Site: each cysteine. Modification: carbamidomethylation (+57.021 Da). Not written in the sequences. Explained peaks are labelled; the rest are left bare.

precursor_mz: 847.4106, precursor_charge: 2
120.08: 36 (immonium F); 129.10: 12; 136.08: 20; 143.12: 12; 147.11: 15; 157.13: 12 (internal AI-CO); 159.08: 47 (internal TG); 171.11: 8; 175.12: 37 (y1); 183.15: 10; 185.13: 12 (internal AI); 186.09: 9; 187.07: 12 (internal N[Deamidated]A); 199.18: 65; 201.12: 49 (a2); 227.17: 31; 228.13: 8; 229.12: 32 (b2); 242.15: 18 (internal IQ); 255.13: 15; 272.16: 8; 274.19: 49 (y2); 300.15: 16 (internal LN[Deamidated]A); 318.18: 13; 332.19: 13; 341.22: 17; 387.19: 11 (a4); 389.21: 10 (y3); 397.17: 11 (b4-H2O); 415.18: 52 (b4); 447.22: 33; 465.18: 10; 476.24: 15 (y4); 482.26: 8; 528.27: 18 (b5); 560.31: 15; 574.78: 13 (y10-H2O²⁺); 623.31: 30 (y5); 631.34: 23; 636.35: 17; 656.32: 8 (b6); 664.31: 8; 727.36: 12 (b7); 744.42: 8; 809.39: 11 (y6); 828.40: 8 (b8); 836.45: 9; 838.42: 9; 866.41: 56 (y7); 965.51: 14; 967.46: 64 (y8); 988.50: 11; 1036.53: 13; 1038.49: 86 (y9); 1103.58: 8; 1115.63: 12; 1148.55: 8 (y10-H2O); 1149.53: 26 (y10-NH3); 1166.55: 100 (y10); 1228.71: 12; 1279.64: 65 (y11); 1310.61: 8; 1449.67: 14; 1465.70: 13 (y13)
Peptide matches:
#1 DLN[Deamidated]AIQATGWFSDVR [0.98]
Molecular formula: C75H112N20O25
Error: -2.4 ppm
Bonds covered: 12 of 14
Residues the ladder does not order: D1-L2, N3-A4

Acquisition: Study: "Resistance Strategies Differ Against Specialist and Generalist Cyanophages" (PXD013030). Sample details: organism: Synechococcus; treatment: cyanophage infection. Proteolytic enzyme: trypsin. Acquisition details: instrument Q Exactive, fragmentation HCD.